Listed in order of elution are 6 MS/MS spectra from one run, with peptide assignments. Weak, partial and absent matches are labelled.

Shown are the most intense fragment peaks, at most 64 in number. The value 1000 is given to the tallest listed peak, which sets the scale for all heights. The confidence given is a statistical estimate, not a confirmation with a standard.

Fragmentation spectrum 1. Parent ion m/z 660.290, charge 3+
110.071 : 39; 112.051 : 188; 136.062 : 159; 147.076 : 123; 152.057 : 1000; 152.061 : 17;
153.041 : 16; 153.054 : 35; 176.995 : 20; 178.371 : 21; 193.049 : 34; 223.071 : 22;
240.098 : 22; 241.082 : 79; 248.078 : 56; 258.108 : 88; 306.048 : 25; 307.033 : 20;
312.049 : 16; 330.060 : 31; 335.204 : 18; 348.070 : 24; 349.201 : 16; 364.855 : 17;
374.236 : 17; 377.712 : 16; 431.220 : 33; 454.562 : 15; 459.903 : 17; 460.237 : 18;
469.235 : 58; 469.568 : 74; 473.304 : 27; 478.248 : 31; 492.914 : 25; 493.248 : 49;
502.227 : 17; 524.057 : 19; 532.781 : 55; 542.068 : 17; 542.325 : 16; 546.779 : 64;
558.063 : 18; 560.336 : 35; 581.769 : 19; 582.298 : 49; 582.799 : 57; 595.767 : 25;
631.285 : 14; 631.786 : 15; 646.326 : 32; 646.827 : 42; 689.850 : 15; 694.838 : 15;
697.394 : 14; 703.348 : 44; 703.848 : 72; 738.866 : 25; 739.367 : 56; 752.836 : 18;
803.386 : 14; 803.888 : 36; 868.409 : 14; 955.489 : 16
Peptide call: [TMTpro]-S[Phospho]VSHGSNHAQNAEEQ (prob. 85%); alternatively [TMTpro]-SVS[Phospho]HGSNHAQNAEEQ (prob. 10%)
These differ only in where the modification sits.
Formula: C70[13C]7H121N24[15N]2O33P
Explained intensity: 26%
Bonds covered: 3 of 14
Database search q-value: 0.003
Taxon: Mus musculus
Assigned peaks (first sequence): immonium H 110.071; y1 147.076; y2-18 258.108; b4-98^2+ 349.201; b5-98^2+ 377.712; b2-98 473.304; b7-98^2+ 478.248; b8-98^2+ 546.779; b3-98 560.336; b9-98^2+ 582.298; b9-98^2+ iso1 582.799; b8^2+ 595.767; b9^2+ 631.285; b9^2+ iso1 631.786; b10-98^2+ 646.326; b10-98^2+ iso1 646.827; b4-98 697.394; b11-98^2+ 703.348; b11-98^2+ iso1 703.848; b12-98^2+ 738.866; b13-98^2+ 803.386; b7-98 955.489

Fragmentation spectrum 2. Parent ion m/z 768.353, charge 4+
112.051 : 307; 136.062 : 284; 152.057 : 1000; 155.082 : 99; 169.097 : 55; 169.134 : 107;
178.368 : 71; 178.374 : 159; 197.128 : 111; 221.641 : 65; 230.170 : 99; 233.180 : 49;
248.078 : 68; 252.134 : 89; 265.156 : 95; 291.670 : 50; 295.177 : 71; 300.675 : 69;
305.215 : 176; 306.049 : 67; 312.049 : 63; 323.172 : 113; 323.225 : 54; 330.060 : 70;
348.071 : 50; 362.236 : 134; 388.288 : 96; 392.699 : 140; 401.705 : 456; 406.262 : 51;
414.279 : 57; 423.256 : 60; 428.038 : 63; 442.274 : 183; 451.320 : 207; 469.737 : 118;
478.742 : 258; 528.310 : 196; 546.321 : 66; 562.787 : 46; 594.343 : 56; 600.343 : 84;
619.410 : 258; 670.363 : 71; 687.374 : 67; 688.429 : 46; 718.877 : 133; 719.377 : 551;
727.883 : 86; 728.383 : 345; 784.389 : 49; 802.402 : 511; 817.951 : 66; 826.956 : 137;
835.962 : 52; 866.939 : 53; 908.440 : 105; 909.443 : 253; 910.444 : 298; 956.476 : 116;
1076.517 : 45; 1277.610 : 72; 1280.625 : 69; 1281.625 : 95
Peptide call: [TMTpro]-HSASDPGPAPVVNSSSRS[Phospho]S[Phospho]S[Phospho]PAK[TMTpro] (prob. 10%); alternatively [TMTpro]-HSASDPGPAPVVNSSS[Phospho]RSS[Phospho]S[Phospho]PAK[TMTpro] (prob. 10%); alternatively [TMTpro]-HSASDPGPAPVVNSS[Phospho]SRSS[Phospho]S[Phospho]PAK[TMTpro] (prob. 10%); alternatively [TMTpro]-HSASDPGPAPVVNS[Phospho]SSRSS[Phospho]S[Phospho]PAK[TMTpro] (prob. 10%)
These differ only in where the modification sits.
Assigned peaks (first sequence): b1^2+ 221.641; int(PGP) 252.134; b2^2+ 265.156; b3-18^2+ 291.670; b3^2+ 300.675; tag ion 305.215; int(PGPA) 323.172; b5-18^2+ 392.699; b5^2+ 401.705; a1 414.279; b1 442.274; y1 451.320; b7-18^2+ 469.737; b7^2+ 478.742; b9^2+ 562.787; b3 600.343; y3 619.410; b4 687.374; y4-98 688.429; b5-18 784.389; b5 802.402; b7 956.476

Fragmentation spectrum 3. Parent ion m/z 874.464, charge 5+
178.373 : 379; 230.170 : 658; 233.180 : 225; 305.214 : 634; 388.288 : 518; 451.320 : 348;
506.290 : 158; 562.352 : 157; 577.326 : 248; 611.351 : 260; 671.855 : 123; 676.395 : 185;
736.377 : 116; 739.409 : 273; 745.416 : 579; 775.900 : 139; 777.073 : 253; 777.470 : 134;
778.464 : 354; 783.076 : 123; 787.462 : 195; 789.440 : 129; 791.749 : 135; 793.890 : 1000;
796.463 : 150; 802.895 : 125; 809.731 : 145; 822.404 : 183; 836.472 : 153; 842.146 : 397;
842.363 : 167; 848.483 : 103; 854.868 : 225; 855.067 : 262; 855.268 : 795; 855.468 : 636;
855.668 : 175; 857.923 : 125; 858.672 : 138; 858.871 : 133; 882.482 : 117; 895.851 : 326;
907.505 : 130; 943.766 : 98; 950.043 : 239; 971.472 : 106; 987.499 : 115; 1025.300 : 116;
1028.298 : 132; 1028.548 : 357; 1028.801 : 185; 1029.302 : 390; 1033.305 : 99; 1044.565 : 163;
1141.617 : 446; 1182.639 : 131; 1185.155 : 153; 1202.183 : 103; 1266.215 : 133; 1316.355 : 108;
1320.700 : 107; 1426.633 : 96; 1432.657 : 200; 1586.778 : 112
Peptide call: [TMTpro]-SNAVS[Phospho]PTRNEENGAPEK[TMTpro]PVEK[TMTpro]PHEK[TMTpro]PET (prob. 90%)
Formula: C161[13C]28H308N43[15N]8O63P
Explained intensity: 39%
Bonds covered: 10 of 27
Taxon: Mus musculus
Assigned peaks: tag ion 305.214; b2 506.290; b3 577.326; b10-98^2+ 671.855; b4 676.395; b11-98^2+ 736.377; b5-98 745.416; y4 778.464; y8^2+ 787.462; int(EK[TMTpro]PH) 796.463; prec-98^5+ 854.868; prec-98^5+ iso1 855.067; prec-98^5+ iso2 855.268; prec-98^5+ iso3 855.468; y16^3+ 895.851; y5 907.505; y11^2+ 950.043; y6 1044.565; y7 1141.617

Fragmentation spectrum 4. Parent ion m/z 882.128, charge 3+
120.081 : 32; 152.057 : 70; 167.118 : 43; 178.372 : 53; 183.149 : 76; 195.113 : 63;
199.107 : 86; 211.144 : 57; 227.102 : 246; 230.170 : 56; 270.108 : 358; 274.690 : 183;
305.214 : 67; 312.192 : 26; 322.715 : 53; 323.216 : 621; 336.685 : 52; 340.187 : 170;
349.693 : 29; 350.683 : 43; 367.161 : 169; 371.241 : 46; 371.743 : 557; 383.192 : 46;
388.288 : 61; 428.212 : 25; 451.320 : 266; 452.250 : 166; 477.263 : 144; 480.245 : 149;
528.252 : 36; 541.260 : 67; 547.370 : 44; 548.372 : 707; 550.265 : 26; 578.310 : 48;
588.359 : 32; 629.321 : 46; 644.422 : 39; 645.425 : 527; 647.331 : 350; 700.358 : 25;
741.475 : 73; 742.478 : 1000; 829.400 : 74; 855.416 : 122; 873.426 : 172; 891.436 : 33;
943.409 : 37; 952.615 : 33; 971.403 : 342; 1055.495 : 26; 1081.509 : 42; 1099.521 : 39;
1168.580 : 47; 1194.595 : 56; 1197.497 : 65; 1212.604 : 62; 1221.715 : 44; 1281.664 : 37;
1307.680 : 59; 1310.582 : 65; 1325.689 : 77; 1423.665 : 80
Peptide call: [TMTpro]-GDTS[Phospho]PEPELLPGDPLPPPK[TMTpro] (prob. 99%)
Formula: C104[13C]14H189N22[15N]4O39P
Explained intensity: 81%
Bonds covered: 11 of 18
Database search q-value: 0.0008
Taxon: Mus musculus
Assigned peaks: int(PP-28) 167.118; int(LP-28) 183.149; int(PP) 195.113; int(PE-28) 199.107; int(LP) 211.144; int(PE) 227.102; int(PGD) 270.108; y2^2+ 274.690; tag ion 305.214; y3^2+ 323.216; int(PEL) 340.187; int(PGDP) 367.161; y4^2+ 371.743; int(LPGD) 383.192; y1 451.320; b2 477.263; int(PGDPL) 480.245; y2 548.372; b3 578.310; y3 645.425; b4-98 647.331; y4 742.478; b6-98 873.426; a6 943.409; y6 952.615; b6 971.403; b8-98 1099.521; b8 1197.497; b9-98 1212.604; y9 1221.715; b9 1310.582; b10-98 1325.689; b10 1423.665

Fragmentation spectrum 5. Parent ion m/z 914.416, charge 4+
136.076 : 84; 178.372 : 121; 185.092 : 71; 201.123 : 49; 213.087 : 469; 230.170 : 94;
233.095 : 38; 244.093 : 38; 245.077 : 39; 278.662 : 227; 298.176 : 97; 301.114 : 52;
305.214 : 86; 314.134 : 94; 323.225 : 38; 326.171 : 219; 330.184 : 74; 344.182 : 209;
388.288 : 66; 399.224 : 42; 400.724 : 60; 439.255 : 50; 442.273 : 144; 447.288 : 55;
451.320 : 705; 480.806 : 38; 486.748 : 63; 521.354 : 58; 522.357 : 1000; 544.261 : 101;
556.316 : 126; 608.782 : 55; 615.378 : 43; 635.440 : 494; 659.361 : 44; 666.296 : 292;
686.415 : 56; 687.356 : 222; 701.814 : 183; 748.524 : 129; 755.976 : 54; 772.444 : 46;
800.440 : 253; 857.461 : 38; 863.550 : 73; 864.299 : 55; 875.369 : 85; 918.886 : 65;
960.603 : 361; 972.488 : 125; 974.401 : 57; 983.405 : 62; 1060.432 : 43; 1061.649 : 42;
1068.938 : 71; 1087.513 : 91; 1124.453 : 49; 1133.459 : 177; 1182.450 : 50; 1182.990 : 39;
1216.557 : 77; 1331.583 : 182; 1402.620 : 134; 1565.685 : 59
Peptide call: [TMTpro]-HNMIGDDEDAYS[Phospho]DSEGNEVMTPDILAK[TMTpro] (prob. 90%); alternatively [TMTpro]-HNMIGDDEDAYSDS[Phospho]EGNEVMTPDILAK[TMTpro] (prob. 10%)
These differ only in where the modification sits.
Formula: C138[13C]14H239N34[15N]4O59PS2
Explained intensity: 87%
Bonds covered: 19 of 26
Assigned peaks (first sequence): immonium Y 136.076; int(PD-28) 185.092; int(PD) 213.087; int(MT) 233.095; int(NE) 244.093; int(DE) 245.077; b2^2+ 278.662; int(EGN) 301.114; tag ion 305.214; int(TPD) 314.134; int(PDI) 326.171; b3^2+ 344.182; b4^2+ 400.724; int(PDIL) 439.255; b1 442.273; y1 451.320; y6^2+ 480.806; b6^2+ 486.748; y2 522.357; b7^2+ 544.261; b2 556.316; b8^2+ 608.782; y3 635.440; a3 659.361; b9^2+ 666.296; b3 687.356; b10^2+ 701.814; y4 748.524; a4 772.444; b4 800.440; b5 857.461; y5 863.550; b13-98^2+ 875.369; b14-98^2+ 918.886; y6 960.603; b6 972.488; b15-98^2+ 983.405; y7 1061.649; b17-98^2+ 1068.938; b7 1087.513; b18-98^2+ 1133.459; b18^2+ 1182.450; b19-98^2+ 1182.990; b8 1216.557; b9 1331.583; b10 1402.620; b11 1565.685

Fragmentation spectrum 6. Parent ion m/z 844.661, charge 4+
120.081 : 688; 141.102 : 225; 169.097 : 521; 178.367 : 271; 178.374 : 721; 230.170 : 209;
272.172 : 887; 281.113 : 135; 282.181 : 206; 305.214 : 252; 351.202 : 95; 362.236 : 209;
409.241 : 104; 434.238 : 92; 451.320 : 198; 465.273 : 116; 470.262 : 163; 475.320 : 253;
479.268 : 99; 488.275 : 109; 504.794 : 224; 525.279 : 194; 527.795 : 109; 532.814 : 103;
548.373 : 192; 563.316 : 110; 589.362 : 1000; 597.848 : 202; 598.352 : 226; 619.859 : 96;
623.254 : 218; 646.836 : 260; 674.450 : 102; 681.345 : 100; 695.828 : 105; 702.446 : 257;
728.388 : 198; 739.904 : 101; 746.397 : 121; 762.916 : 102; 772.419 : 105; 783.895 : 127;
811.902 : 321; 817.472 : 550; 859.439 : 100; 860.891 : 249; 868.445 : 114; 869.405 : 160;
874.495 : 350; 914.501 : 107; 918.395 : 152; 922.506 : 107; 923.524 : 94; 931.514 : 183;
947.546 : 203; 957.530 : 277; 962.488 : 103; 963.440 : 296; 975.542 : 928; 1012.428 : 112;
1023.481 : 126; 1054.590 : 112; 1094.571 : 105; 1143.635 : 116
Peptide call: [TMTpro]-GLNLDGTPALSTLGGFS[Phospho]PAS[Phospho]K[TMTpro]PSS[Phospho]PR (prob. 80%); alternatively [TMTpro]-GLNLDGTPALSTLGGFS[Phospho]PAS[Phospho]K[TMTpro]PS[Phospho]SPR (prob. 10%)
These differ only in where the modification sits.
Taxon: Mus musculus
Assigned peaks (first sequence): immonium F 120.081; int(PA-28) 141.102; int(PA) 169.097; y2 272.172; int(PAL) 282.181; tag ion 305.214; b1 362.236; int(PALST) 470.262; b2 475.320; y5-98 525.279; b3 589.362; y5 623.254; y9-98^2+ 646.836; a4 674.450; y9^2+ 695.828; b4 702.446; b5 817.472; y13-98^2+ 860.891; b6 874.495; a7 947.546; b7-18 957.530; b7 975.542; b8-18 1054.590; b9 1143.635

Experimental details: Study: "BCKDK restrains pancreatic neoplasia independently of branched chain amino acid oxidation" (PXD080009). The sample was sourced from Mus musculus. Experimental condition: material: pancreas tissue; extract: phosphopeptide enrichment (Fe-NTA). Proteolytic enzyme: trypsin. Instrument: Orbitrap Fusion Lumos (fragmentation by HCD).